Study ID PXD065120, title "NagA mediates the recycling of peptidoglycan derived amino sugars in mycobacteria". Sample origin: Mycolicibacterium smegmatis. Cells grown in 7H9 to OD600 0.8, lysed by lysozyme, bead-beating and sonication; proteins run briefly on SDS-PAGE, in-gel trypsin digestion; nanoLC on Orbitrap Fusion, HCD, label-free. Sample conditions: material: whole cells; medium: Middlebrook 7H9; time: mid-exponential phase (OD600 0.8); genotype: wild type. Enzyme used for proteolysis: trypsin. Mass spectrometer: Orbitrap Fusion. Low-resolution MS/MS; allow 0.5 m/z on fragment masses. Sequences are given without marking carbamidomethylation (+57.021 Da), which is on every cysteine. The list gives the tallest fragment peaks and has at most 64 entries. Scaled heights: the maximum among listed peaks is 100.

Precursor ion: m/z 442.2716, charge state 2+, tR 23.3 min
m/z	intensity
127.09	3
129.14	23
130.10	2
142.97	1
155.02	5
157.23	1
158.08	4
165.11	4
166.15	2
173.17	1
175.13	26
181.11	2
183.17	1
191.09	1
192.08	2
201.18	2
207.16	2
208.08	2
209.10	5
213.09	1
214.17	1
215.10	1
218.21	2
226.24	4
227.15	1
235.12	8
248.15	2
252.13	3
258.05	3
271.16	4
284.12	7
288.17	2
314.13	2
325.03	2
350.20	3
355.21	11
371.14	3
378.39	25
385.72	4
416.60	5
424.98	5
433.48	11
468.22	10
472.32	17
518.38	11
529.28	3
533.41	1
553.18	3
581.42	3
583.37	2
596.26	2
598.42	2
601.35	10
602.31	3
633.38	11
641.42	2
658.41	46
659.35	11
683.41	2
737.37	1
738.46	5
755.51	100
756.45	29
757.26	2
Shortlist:
1. KPGEALIR - 0.99
Modifications: none; Share of listed intensity explained: 66%; Cleavages seen: 6 of 7; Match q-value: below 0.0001; From protein: Erythritol/L-threitol dehydrogenase (eltD, A0QXD8); Position in protein: 31-38; Species: Mycolicibacterium smegmatis; Observed mass: 882.529 Da; Residues whose order the peaks leave open: A5-L6
Fragment assignments: 158.08 [y(1)-NH3], 175.13 [y(1)], 208.08 [b(2)-H2O], 209.10 [b(2)-NH3], 226.24 [b(2)], 271.16 [y(2)-NH3], 288.17 [y(2)], 355.21 [b(7)^2+], 378.39 [y(7)^2+], 433.48 [parent-H2O^2+], 472.32 [y(4)], 601.35 [y(5)], 602.31 [y(5) M+1], 658.41 [y(6)], 659.35 [y(6) M+1], 738.46 [y(7)-NH3], 755.51 [y(7)], 756.45 [y(7) M+1]